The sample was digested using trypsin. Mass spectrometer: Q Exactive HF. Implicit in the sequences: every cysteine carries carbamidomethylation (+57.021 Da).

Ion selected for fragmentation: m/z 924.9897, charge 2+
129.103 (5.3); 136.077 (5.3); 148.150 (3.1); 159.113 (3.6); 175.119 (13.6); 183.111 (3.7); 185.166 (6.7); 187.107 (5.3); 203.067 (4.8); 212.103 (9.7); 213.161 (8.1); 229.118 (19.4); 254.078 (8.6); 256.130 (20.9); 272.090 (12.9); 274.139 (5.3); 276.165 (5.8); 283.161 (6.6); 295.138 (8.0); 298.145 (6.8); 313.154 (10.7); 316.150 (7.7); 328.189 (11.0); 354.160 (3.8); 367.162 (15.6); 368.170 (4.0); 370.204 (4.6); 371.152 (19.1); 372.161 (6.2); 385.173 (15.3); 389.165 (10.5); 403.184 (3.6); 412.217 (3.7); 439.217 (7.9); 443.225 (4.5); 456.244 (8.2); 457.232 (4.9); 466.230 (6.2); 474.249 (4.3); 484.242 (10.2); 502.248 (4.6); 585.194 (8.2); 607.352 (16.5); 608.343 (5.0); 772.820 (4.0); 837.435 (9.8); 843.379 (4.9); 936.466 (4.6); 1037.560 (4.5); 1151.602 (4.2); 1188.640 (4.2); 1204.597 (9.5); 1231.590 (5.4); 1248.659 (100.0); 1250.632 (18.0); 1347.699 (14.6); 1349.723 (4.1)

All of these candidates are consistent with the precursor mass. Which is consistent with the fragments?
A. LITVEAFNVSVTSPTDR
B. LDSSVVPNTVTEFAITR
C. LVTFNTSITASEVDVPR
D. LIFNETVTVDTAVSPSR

Best fit: B
Matching b and y ions: 1 for A, 11 for B, 2 for C and 1 for D.

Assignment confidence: 99%
Peak identities:
- y1, 175.119
- y2, 276.165
- y5, 607.352
- y7, 837.435
- y9, 1037.560
- y10, 1151.602
- y11, 1248.659
- b2, 229.118
- b3, 316.150
- b4, 403.184
- b5, 502.248
- b3-H2O, 298.145
- b4-H2O, 385.173
- b5-H2O, 484.242
- internal-SV-CO, 159.113
- internal-SV, 187.107
- internal-DS, 203.067
- internal-PN, 212.103
- internal-SSV-H2O, 256.130
- internal-SSV, 274.139
- internal-DSSV, 389.165
- internal-VPNT, 412.217